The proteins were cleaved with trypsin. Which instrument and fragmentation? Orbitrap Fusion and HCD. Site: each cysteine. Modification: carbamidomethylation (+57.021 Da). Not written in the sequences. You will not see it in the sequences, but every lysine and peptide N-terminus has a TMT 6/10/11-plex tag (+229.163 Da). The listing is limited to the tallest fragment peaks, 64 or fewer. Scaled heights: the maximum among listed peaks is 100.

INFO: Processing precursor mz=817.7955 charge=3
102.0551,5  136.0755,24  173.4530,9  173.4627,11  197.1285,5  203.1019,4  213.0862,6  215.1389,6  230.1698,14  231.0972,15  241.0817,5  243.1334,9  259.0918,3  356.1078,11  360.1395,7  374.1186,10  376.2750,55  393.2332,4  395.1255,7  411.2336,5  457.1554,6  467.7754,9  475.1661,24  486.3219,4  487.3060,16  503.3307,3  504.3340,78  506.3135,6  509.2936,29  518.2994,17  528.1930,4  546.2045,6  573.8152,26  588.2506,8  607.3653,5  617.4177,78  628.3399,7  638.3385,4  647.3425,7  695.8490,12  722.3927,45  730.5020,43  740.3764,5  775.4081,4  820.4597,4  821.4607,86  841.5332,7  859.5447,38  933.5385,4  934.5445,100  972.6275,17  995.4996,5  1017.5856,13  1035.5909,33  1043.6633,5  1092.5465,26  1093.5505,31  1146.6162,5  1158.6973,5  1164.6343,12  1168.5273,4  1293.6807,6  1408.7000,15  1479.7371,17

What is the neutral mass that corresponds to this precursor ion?
The m/z less the proton mass (1.00728), all multiplied by 3, is 2450.365 Da.

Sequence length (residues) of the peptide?
17 amino acid residues.

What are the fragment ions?
y1 = 376.2750, y2 = 504.3340, y3 = 617.4177, y4 = 730.5020, y5 = 859.5447, y6 = 972.6275, y7 = 1043.6633, y8 = 1158.6973, b1 = 393.2332, b2 = 506.3135, b3 = 607.3653, b4 = 722.3927, b5 = 821.4607, b6 = 934.5445, b7 = 1035.5909, b8 = 1164.6343, b9 = 1293.6807, b10 = 1408.7000, b11 = 1479.7371, y2-18 = 486.3219, y2-17 = 487.3060, y5-18 = 841.5332, b7-18 = 1017.5856, b8-18 = 1146.6162, internal-IT-18 = 197.1285, internal-TE-28 = 203.1019, internal-TE-18 = 213.0862, internal-IT = 215.1389, internal-TE = 231.0972, internal-EE-18 = 241.0817, internal-LE = 243.1334, internal-EE = 259.0918, internal-EED-18 = 356.1078, internal-TEE = 360.1395, internal-EED = 374.1186, internal-TEED = 475.1661, imm(E) = 102.0551, imm(Y) = 136.0755, tag ion = 230.1698

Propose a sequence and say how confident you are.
{"YITDVLTEEDALEILQK": "99%"}

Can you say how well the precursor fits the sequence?
m/z (calc) = 817.7927; error = +3.5 ppm.